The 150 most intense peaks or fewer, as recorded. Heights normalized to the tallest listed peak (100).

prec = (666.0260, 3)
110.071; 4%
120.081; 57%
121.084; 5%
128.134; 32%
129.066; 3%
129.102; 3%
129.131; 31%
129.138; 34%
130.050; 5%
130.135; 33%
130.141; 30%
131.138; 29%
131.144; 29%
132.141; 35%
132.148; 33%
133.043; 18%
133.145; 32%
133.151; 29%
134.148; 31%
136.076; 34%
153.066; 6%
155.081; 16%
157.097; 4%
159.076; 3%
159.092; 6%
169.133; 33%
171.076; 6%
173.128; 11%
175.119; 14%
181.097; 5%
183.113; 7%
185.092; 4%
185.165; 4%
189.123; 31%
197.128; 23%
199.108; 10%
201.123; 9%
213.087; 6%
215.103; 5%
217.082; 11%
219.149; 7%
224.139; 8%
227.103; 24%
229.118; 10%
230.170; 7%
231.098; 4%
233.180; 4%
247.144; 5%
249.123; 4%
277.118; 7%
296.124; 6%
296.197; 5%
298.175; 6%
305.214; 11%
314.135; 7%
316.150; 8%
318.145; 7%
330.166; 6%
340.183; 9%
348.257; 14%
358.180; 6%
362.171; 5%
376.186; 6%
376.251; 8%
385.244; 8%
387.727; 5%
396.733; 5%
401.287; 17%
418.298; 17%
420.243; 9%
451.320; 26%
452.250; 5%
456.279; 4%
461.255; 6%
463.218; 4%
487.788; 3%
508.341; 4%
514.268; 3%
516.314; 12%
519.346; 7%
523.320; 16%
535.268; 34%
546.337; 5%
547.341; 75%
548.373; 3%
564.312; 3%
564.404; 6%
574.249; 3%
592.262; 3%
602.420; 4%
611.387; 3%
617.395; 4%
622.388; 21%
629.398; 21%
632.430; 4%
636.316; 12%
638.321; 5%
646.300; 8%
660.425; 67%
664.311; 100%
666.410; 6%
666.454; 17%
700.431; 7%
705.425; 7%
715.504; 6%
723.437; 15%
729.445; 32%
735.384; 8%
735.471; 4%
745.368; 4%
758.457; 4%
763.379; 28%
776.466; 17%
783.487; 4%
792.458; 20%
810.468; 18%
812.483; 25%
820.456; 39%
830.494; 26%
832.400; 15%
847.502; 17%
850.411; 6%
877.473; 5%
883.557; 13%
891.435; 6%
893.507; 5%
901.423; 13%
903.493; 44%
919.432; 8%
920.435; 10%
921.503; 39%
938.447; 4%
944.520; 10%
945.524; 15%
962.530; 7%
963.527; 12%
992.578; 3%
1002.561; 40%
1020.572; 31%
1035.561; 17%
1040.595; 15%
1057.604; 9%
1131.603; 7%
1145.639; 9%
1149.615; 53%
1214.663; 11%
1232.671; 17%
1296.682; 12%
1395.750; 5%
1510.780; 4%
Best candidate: (tmtpro)-LELC(cam)TVEFVDTPVIG (almost certain, 99%)
PTMs: a TMTpro tag on the N-terminus and carbamidomethylation on C4
Chemical formula: C84[13C]7H147N17[15N]2O28S
Monoisotopic mass: 1995.0559 Da
Mass error: +0.1 ppm
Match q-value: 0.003
From protein: Beta-galactosidase (Glb1, A6I3N5)
Position in protein: 633-647
Taxon: Rattus norvegicus
Precursor neutral mass: 1995.056 Da
Specificity: one end was not made by the enzyme
Identified fragments: 120.08 Imm-F, 121.08 Imm-F isotope, 128.13 reporter, 129.13 reporter, 129.14 reporter, 130.14 reporter, 130.14 reporter, 131.14 reporter, 131.14 reporter, 132.14 reporter, 132.15 reporter, 133.04 Imm-C(cam), 133.15 reporter, 133.15 reporter, 134.15 reporter, 189.12 y(2)+, 296.12 int. DTP-H2O, 298.18 int. TPV, 305.21 tag ion, 314.14 int. DTP, 316.15 int. VDT, 330.17 int. TVE, 362.17 int. FVD, 376.19 int. VEF, 385.24 y(4)+, 418.30 b(1)+, 463.22 int. FVDT, 519.35 a(2)+, 547.34 b(2)+, 632.43 a(3)+, 660.43 b(3)+, 792.46 a(4)+, 820.46 b(4)+, 893.51 a(5)+, 903.49 b(5)-H2O+, 921.50 b(5)+, 992.58 a(6)+, 1002.56 b(6)-H2O+, 1020.57 b(6)+, 1131.60 b(7)-H2O+, 1149.62 b(7)+, 1296.68 b(8)+, 1395.75 b(9)+, 1510.78 b(10)+

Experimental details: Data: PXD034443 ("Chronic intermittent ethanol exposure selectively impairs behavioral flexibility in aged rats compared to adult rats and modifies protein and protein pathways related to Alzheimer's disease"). This one is from Rattus norvegicus. Sample conditions: material: hippocampus; time: aged (70 weeks old at start); tmt mix: ethanol gavage and water gavage rats; fraction: 22. Proteolytic enzyme: trypsin. What were the spectra measured on? Q Exactive HF.